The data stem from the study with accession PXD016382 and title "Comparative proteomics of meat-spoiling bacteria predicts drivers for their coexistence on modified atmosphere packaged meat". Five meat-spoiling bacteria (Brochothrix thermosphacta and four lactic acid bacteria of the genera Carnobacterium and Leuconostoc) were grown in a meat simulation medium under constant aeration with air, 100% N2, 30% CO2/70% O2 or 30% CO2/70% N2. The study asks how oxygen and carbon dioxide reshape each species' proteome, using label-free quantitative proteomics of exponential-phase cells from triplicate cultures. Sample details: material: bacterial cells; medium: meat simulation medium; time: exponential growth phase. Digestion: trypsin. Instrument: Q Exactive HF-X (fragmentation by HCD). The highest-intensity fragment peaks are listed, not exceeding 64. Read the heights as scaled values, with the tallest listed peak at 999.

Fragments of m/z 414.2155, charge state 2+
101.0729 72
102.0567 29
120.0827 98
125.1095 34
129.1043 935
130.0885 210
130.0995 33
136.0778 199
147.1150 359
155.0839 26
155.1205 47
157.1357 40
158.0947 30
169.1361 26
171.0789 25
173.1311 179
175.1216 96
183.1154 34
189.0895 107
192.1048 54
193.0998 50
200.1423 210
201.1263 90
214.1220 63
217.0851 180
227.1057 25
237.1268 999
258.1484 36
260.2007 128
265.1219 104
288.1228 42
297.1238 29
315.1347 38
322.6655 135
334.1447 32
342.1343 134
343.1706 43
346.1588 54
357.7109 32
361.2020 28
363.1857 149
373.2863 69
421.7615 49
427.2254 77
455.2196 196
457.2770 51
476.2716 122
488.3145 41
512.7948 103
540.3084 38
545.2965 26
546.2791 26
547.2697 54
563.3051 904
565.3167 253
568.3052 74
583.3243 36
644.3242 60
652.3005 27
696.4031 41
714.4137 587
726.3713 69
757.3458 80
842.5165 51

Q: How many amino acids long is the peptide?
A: 7 amino acid residues.

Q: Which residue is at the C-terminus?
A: Arginine, R.

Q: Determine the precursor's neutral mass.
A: 826.416 Da, which is the difference m/z − 1.00728 multiplied by 2.

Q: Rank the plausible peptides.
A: TYSLGMR
Conf.: confident

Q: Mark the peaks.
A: 237.1268 (a2) | 563.3051 (y5) | 136.0778 (Y immonium) | 363.1857 (y3) | 476.2716 (y4) | 265.1219 (b2) | 175.1216 (y1) | 726.3713 (y6) | 346.1588 (y3-NH3) | 258.1484 (internal-SLG) | 334.1447 (b3-H2O) | 158.0947 (y1-NH3) | 546.2791 (y5-NH3) | 545.2965 (y5-H2O)